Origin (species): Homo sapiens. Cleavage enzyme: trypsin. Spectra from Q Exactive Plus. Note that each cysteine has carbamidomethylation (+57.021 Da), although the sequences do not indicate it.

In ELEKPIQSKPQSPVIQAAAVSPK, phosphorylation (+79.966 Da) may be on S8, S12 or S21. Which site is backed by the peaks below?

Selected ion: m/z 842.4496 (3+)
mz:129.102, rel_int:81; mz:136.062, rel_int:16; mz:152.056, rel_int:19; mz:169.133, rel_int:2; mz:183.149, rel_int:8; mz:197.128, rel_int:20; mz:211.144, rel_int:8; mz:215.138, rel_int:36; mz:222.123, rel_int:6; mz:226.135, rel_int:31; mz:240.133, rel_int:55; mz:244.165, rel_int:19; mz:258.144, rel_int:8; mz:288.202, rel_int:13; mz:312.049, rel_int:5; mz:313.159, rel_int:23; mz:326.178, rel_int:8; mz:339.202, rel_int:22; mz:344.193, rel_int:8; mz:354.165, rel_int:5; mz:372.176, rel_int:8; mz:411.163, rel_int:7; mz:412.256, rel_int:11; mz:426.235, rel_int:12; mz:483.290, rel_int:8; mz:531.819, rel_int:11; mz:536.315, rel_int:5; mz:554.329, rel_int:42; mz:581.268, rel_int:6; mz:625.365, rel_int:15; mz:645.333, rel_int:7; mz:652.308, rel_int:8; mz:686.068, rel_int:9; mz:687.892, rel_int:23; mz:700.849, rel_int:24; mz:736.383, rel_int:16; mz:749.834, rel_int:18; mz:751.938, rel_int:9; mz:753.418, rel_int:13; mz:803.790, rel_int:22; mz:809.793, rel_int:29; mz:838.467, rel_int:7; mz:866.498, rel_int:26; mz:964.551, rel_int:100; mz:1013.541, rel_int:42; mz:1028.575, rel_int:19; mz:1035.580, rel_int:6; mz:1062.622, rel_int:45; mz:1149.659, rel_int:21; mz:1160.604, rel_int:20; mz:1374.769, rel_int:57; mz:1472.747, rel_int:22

The observation of y3 at 411.163, y6 at 652.308 and y11 at 1160.604 is consistent with S21 and inconsistent with S12. For y6 at 652.308, y11 at 1160.604 and y14 at 1472.747, S21 gives a match and placement on S8 gives none. Localized to S21: ELEKPIQSKPQSPVIQAAAVS[Phospho]PK.

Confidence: 99%
Peak annotations: 244.17 (y2), 411.16 (y3), 581.27 (y5), 652.31 (y6), 1160.60 (y11), 1472.75 (y14), 1013.54 (y19++), 372.18 (b3), 838.47 (b7), 129.10 (y1-H2O), 412.26 (y4-H3PO4), 483.29 (y5-H3PO4), 554.33 (y6-H3PO4), 625.37 (y7-H3PO4), 753.42 (y8-H3PO4), 1062.62 (y11-H3PO4), 531.82 (y11-H3PO4++), 1149.66 (y12-H3PO4), 1374.77 (y14-H3PO4), 687.89 (y14-H3PO4++), 751.94 (y15-H3PO4++), 964.55 (y19-H3PO4++), 354.17 (b3-H2O), 1035.58 (b9-H2O), 215.14 (a2), 809.79 (prec-H3PO4+++), 169.13 (internal-PV-CO), 183.15 (internal-PI-CO), 197.13 (internal-PV), 211.14 (internal-PI), 240.13 (internal-EK-H2O), 258.14 (internal-EK), 339.20 (internal-PIQ), 344.19 (internal-QSK), 426.24 (internal-PIQS)